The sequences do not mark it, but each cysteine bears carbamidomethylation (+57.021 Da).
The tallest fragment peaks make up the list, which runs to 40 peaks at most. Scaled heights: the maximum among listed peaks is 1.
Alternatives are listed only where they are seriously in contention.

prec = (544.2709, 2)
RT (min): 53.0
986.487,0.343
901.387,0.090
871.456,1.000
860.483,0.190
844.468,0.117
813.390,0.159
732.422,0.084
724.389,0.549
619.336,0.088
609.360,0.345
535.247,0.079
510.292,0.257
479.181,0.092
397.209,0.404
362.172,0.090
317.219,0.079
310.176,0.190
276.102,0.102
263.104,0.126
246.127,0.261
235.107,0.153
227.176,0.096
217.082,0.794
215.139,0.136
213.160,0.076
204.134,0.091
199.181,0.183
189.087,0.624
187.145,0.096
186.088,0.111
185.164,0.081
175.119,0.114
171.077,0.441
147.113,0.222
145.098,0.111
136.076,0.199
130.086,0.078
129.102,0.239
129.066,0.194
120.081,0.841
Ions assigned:
147.113	y1 +K
310.176	y2 +Y
397.209	y3 +S
510.292	y4 +L
609.360	y5 +V
724.389	y6 +D
871.456	y7 +F
986.487	y8 +D
217.082	b2 +TD
479.181	b4 +FD
129.102	y1-H2O
130.086	y1-NH3
189.087	a2
185.164	int(VL-CO)
213.160	int(VL)
235.107	int(DF-CO)
263.104	int(DF)
362.172	int(FDV)
120.081	Imm-F
136.076	Imm-Y
Proposed sequence: TDFDVLSYK (confident, 99%)
Mods: none
Molecular formula: C50H74N10O17
Calculated mass: 1086.5233 Da
Intensity explained: 70%
Bonds covered: 8 of 8
Protein match: Phosphatidylinositol-3-phosphatase SAC1 (Sacm1l, Q9EP69)
Organism: Mus musculus
Precursor neutral mass: 1086.527 Da
Residues whose order the peaks leave open: none

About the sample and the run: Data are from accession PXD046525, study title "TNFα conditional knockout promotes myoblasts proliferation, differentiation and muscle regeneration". Sample source (organism): Mus musculus. Sample conditions: material: primary myoblasts; genotype: floxed control (Tnf flox); time: 2 days differentiation; extract: cytoplasmic protein fraction. Proteins were cut into peptides with trypsin. Instrument and fragmentation method: Orbitrap Exploris 480, HCD.